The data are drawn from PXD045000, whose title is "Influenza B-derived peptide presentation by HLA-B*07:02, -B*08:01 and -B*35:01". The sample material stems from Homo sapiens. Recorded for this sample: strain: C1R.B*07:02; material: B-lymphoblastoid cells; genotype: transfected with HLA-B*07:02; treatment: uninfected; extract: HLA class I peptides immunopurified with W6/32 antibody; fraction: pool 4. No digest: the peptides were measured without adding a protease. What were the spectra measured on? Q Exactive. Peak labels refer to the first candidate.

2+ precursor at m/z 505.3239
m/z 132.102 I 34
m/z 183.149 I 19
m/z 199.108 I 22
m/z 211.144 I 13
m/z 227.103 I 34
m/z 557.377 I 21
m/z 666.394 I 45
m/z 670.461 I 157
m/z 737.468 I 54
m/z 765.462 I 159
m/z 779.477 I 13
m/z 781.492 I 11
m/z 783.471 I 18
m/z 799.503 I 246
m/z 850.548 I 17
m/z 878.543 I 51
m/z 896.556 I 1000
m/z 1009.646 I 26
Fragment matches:
132.102,y1
183.149,a2
199.108,int. PE-CO
211.144,b2
227.103,int. PE
557.377,y5
666.394,int. PELRLG
670.461,y6
779.477,b7
781.492,y7-H2O
799.503,y7
850.548,a8
878.543,b8
896.556,y8
1009.646,p
Rank 1: IPELRLGVL (99%)
Precursor mass error: +0.1 ppm; Explained intensity: 88%; Bond coverage: 6 of 8; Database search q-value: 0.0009; Protein match: Arf-GAP with GTPase, ANK repeat and PH domain-containing protein 2 (AGAP2, Q99490); Protein's organism: Homo sapiens; Observed mass: 1008.633 Da